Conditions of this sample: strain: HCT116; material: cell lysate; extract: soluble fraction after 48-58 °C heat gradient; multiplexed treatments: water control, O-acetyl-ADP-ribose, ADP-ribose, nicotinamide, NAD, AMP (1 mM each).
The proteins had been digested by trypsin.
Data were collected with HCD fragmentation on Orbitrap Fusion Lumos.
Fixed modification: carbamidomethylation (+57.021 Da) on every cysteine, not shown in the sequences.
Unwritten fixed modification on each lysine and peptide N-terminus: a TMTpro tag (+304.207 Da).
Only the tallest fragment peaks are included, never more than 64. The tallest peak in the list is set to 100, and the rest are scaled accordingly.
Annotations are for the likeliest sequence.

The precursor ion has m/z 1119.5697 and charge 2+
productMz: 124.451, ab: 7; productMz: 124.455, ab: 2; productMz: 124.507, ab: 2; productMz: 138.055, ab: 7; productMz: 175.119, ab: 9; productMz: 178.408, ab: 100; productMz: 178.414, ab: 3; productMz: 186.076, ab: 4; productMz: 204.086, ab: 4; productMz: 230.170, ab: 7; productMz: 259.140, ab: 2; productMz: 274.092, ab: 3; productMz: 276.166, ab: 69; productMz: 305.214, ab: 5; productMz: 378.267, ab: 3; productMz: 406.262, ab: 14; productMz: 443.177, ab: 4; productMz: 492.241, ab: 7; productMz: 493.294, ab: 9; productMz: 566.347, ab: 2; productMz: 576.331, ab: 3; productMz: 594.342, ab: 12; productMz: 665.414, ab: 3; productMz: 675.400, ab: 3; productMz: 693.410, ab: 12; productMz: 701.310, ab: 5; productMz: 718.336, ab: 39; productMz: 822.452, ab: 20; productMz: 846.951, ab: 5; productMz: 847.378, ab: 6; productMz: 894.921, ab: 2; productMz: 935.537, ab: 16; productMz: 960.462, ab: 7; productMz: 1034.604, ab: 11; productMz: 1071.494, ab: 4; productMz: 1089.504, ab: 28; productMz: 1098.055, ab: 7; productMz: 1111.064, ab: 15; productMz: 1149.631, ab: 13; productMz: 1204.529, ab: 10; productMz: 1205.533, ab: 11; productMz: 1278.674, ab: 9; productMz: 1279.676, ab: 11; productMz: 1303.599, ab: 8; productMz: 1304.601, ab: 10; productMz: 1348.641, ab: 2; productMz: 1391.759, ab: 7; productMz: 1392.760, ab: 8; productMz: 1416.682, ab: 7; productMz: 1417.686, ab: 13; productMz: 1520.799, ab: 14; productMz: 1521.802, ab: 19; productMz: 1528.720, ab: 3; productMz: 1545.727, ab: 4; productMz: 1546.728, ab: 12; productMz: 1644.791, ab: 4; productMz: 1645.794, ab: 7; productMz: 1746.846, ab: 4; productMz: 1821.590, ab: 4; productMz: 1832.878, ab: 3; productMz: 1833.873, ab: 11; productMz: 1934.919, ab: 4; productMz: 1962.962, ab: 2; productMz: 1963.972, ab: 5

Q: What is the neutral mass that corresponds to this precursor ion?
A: It is 2237.125 Da, since (m/z − 1.00728) × 2 gives that value.

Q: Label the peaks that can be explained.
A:
y(1) +R 175.119
y(2) +T 276.166
y(4) +TD 492.241
y(6) +PE 718.336
y(7) +E 847.378
y(8) +L 960.462
y(9) +E 1089.504
y(10) +D 1204.529
y(11) +V 1303.599
y(12) +L 1416.682
y(13) +E 1545.727
y(14) +V 1644.791
y(16) +ST 1832.878
b(1) +T 406.262
b(2) +S 493.294
b(3) +T 594.342
b(4) +V 693.410
b(5) +E 822.452
b(6) +L 935.537
b(7) +V 1034.604
b(8) +D 1149.631
b(9) +E 1278.674
b(10) +L 1391.759
b(11) +E 1520.799
b(15) 1962.962
y(2)-NH3 259.140
y(6)-NH3 701.310
y(9)-H2O 1071.494
b(3)-H2O 576.331
b(4)-H2O 675.400
a(1) 378.267
a(3) 566.347
a(4) 665.414
precursor-NH3++ 1111.064
internal PETD 443.177
cleaved tag 305.214
y(10) isotope 1205.533
b(9) isotope 1279.676
y(11) isotope 1304.601
b(10) isotope 1392.760
b(11) isotope 1521.802
y(14) isotope 1645.794
b(15) isotope 1963.972

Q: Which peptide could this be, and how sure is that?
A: TSTVELVDELEPETDTR 0.99

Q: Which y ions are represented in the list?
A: y1, y2, y4, y6, y7, y8, y9, y10, y11, y12, y13, y14 and y16.

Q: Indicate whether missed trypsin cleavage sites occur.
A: None.